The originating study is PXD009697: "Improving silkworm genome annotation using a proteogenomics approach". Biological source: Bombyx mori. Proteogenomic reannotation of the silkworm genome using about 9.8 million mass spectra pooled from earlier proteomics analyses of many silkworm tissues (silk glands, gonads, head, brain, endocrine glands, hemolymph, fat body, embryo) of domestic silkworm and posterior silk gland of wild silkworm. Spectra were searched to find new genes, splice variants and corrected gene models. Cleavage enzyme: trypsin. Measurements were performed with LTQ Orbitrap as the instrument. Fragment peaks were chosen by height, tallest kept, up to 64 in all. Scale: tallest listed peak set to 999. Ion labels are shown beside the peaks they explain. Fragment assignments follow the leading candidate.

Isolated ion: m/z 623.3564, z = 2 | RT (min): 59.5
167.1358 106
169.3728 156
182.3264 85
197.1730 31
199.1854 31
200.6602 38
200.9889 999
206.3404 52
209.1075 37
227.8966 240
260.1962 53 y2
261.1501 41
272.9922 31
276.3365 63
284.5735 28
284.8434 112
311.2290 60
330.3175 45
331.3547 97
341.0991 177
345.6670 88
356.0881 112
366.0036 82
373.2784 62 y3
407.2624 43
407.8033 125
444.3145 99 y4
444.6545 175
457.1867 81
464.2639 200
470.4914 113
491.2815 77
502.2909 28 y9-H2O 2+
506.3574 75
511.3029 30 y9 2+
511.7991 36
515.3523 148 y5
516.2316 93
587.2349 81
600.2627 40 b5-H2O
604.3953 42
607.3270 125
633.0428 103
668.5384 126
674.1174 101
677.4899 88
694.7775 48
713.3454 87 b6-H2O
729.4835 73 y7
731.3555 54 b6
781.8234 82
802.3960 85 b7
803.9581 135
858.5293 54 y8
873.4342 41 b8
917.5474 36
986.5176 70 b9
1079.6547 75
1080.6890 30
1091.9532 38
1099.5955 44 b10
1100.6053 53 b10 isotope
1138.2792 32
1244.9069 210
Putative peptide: [Gln->pyro-Glu]-QLYETLAALLK
Assignment confidence: very strong, 99%
Molecular formula: C59H96N12O17
Precursor mass error: -2.7 ppm
Intensity explained: 17%
Cleavages seen: 8 of 10
Measured neutral mass: 1244.698 Da
Order not shown by the fragments: Q1-L2, T5-L6